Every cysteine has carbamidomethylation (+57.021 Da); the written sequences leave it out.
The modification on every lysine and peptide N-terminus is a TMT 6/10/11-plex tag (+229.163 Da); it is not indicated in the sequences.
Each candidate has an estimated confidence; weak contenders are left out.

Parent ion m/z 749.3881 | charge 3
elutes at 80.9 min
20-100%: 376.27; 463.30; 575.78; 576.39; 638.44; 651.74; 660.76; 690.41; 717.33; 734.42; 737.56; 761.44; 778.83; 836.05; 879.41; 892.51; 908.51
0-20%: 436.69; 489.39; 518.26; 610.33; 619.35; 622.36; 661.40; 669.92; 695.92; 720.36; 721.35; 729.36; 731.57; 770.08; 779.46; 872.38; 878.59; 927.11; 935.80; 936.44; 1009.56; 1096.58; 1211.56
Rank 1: SSYAPHYDSTFANISK [99%]
Mods: only the fixed ones; Calculated monoisotopic mass: 2245.1421 Da; Matched intensity: 77%; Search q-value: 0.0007; Protein match: Bromodomain-containing protein 7 (BRD7, Q9NPI1); Location: 408-423; Taxon: Homo sapiens; Cleavage: one end was not made by the enzyme; Order taken from the database: S1-H6
Annotated peaks:
ion	m/z
y(1)+	376.27
b(6)++	436.69
y(2)+	463.30
b(7)++	518.26
b(8)++	575.78
y(3)+	576.39
a(4)+ or b(9)-H2O++	610.33
b(9)++	619.35
b(10)-H2O++	660.76
b(10)++	669.92
y(4)+	690.41
b(5)-H2O+	717.33
b(11)-H2O++	734.42
y(5)+	761.44
b(12)-H2O++	770.08
b(12)++	778.83
b(13)++	836.05
b(6)+	872.38
b(14)++	892.51
y(6)+	908.51
b(15)-H2O++	927.11
b(15)++	935.80
y(7)+	1009.56
y(8)+	1096.58
y(9)+	1211.56

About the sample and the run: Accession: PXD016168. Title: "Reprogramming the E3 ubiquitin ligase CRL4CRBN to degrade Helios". Sample: Homo sapiens. The sample: run type: fraction series; strain: Jurkat; material: cells; health: T-cell acute lymphoblastic leukemia cell line; time: 4 hours; tmt channels: vehicle (DMSO) x3, ALV1 1 µM, ALV2 1 µM; fraction: 5. Cleavage enzyme: trypsin. Peptides were fragmented with CID and the spectra were recorded on Orbitrap Fusion Lumos. Low-resolution MS/MS; allow 0.5 m/z on fragment masses.